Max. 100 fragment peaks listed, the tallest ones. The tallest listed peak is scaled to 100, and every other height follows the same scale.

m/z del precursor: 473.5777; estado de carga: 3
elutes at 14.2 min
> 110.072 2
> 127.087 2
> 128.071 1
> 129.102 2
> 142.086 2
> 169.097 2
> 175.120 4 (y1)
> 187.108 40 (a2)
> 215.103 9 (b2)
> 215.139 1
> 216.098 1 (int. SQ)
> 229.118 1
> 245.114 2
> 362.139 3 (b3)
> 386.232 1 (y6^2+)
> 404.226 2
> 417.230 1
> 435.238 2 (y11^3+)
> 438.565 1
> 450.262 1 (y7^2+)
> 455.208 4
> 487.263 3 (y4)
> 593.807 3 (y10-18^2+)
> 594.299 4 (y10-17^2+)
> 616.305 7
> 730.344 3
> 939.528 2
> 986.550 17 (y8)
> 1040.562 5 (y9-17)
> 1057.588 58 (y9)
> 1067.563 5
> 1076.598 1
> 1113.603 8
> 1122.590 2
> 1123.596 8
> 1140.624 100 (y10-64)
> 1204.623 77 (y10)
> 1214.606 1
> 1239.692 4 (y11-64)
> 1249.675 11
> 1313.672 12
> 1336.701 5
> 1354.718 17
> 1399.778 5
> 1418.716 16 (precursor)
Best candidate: DVM(+15.99)ASQKRPSQR 99%
Mods: oxidation on M3
Molecular formula: C56H99N21O20S
Calculated mass: 1417.7096 Da
Intensity explained: 76%
Bonds covered: 8 of 11
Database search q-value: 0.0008
Precursor neutral mass: 1417.711 Da

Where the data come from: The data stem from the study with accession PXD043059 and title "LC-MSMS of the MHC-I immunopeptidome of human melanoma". The sample under study is from Homo sapiens. Recorded for this sample: extract: MHC class I immunoprecipitated peptides. The peptides were measured without protease digestion. The measurements were made on orbitrap.